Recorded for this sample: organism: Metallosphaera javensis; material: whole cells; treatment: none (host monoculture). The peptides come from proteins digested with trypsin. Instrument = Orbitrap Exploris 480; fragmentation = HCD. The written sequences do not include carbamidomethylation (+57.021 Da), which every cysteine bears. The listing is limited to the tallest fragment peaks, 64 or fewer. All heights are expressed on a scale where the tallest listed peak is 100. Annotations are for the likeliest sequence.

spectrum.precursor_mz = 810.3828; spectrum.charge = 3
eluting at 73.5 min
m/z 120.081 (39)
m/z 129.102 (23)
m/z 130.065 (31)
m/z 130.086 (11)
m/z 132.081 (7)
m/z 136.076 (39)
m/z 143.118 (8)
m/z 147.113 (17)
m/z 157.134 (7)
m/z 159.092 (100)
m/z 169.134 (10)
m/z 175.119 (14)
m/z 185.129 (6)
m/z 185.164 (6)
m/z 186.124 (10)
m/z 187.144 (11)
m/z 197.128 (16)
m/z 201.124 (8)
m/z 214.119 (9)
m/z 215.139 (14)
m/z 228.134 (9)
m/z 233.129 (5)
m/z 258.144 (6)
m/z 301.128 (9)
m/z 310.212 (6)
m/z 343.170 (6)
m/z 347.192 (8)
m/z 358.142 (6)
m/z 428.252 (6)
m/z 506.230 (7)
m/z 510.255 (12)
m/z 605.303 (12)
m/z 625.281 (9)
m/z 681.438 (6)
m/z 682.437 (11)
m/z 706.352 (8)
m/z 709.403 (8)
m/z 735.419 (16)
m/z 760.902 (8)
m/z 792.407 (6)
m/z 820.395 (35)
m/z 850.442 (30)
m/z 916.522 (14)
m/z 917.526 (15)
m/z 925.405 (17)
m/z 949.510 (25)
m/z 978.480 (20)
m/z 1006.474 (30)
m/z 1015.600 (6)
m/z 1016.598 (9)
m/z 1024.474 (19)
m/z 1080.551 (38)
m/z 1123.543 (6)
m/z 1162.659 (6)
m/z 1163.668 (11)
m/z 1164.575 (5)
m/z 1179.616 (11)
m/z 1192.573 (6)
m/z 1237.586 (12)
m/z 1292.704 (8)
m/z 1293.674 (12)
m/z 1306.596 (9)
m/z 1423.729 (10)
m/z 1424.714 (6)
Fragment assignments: 147.113 y1 +K, 347.192 y3 +AE, 510.255 y4 +Y, 625.281 y5 +D, 925.405 y7 +NW, 1024.474 y8 +V, 1123.543 y9 +V, 1237.586 y10 +N, 343.170 b3 +RAD, 605.303 b5 +YV, 706.352 b6 +T, 820.395 b7 +N, 1006.474 b8 +W, 1306.596 b10 +WN, 129.102 y1-H2O, 130.086 y1-NH3, 258.144 y2-H2O, 978.480 a8, 186.124 NV-CO internal, 201.124 VT internal, 214.119 NV internal, 301.128 NW internal, 136.076 Y immonium, 159.092 W immonium
First choice: RADYVTNWWNVVNWDYAEK, 99%
Mods: none; Formula: C113H153N29O32; Mass error: +1.2 ppm; Precursor neutral mass: 2428.127 Da; Order not fixed by the main ion series: R1-D3, Y4-V5, N13-W14, A17-E18